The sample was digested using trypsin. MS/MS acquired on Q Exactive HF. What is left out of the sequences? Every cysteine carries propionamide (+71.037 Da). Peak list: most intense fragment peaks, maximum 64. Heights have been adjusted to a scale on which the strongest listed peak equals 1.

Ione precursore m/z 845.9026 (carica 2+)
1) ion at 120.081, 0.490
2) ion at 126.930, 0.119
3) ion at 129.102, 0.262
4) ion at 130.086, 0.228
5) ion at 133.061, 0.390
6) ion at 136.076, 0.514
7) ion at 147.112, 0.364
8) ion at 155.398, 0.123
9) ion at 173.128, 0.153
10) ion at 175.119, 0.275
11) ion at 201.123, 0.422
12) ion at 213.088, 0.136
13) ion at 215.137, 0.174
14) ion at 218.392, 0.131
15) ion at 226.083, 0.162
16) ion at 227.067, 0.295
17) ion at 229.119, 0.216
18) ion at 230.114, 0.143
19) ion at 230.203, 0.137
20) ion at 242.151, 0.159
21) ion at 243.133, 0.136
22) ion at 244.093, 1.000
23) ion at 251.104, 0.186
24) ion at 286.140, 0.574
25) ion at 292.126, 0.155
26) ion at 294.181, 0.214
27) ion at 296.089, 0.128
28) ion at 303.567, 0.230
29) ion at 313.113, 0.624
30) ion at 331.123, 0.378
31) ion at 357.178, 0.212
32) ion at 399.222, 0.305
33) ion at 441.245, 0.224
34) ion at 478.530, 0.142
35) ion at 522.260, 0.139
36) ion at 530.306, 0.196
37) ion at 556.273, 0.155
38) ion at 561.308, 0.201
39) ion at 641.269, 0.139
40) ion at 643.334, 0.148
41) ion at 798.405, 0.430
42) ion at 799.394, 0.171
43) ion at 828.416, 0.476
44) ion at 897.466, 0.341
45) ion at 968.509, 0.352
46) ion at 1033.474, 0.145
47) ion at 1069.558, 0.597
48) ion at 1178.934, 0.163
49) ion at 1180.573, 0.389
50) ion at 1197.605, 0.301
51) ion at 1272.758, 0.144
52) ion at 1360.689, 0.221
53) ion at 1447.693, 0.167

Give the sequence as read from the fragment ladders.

The precursor has m/z 845.9026 and charge 2+, which gives a neutral mass of 1689.791 Da.

y ions, from the C-terminus, starting at water plus a proton (19.018):
y1 147.112: +128.094 = K
y2 294.181: +147.069 = F
y3 441.245: +147.064 = F
y4 556.273: +115.028 = D
y6 798.405: +242.132 = tentatively E + L/I, or K + N, order unknown
y7 897.466: +99.061 = V
y8 968.509: +71.043 = A
y9 1069.558: +101.049 = T
y10 1197.605: +128.047 = Q
y12 1447.693: +250.088 = tentatively S + Y, order unknown
Last y ion to MH+: 243.10 = tentatively D + K, or D + Q, or E + N, or G + W, order unknown

b ions, from the N-terminus, starting at a proton (1.007):
b2 244.093: +243.086 = tentatively D + Q, or E + N, or G + W, order unknown
b3 331.123: +87.030 = S

Joining the ladders at b 331.123 and y 1197.605: 163.08 = Y

What the steps support is [gap 243.086]SYQTAV[gap 242.132]DFFK; they leave the rest open.

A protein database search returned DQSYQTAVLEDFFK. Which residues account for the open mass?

- DQ: calculated 243.086, observed 243.086
- LE: calculated 242.127, observed 242.132
The peptide's calculated mass is 1689.789 Da.

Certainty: very strong, 99%
Fragment matches:
m/z 120.081: imm. F
m/z 129.102: y1-H2O
m/z 130.086: y1-NH3
m/z 136.076: imm. Y
m/z 147.112: y1
m/z 215.137: int LE-CO
m/z 226.083: b2-H2O
m/z 227.067: b2-NH3
m/z 230.114: int QT
m/z 243.133: int LE
m/z 244.093: b2
m/z 292.126: int YQ
m/z 294.181: y2
m/z 313.113: b3-H2O
m/z 331.123: b3
m/z 441.245: y3
m/z 556.273: y4
m/z 798.405: y6
m/z 897.466: y7
m/z 968.509: y8
m/z 1069.558: y9
m/z 1180.573: y10-NH3
m/z 1197.605: y10
m/z 1360.689: y11
m/z 1447.693: y12